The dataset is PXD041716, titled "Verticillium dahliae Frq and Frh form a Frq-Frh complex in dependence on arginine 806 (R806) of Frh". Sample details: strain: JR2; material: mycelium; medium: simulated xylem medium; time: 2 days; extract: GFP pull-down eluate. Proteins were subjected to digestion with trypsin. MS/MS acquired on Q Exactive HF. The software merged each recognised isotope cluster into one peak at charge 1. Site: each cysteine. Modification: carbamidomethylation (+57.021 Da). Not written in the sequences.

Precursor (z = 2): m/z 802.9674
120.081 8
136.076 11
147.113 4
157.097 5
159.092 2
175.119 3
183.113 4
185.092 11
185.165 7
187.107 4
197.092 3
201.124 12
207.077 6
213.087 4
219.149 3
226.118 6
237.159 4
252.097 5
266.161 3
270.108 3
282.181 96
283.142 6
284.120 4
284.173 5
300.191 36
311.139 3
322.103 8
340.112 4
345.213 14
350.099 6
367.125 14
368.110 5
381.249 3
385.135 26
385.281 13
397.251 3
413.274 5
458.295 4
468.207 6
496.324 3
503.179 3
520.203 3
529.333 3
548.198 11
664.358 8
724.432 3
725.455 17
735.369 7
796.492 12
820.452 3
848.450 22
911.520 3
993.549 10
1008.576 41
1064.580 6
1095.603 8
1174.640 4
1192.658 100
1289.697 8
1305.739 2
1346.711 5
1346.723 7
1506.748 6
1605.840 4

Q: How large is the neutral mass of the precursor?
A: 1603.920 Da, calculated as (m/z − 1.00728) × 2.

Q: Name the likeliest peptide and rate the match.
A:
1. LSVIPSPDAPVALPTK (confidence 99%)

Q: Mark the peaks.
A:
| m/z | ion |
|---|---|
| 147.11 | y1 |
| 345.21 | y3 |
| 458.30 | y4 |
| 529.33 | y5 |
| 725.46 | y7 |
| 796.49 | y8 |
| 911.52 | y9 |
| 1008.58 | y10 |
| 1095.60 | y11 |
| 1192.66 | y12 |
| 1305.74 | y13 |
| 201.12 | b2 |
| 300.19 | b3 |
| 413.27 | b4 |
| 1174.64 | y12-H2O |
| 183.11 | b2-H2O |
| 282.18 | b3-H2O |
| 385.28 | a4 |
| 157.10 | int. PS-CO |
| 185.09 | int. PS |
| 187.11 | int. SV |
| 213.09 | int. PD |
| 381.25 | int. PVAL |
| 468.21 | int. PSPDA |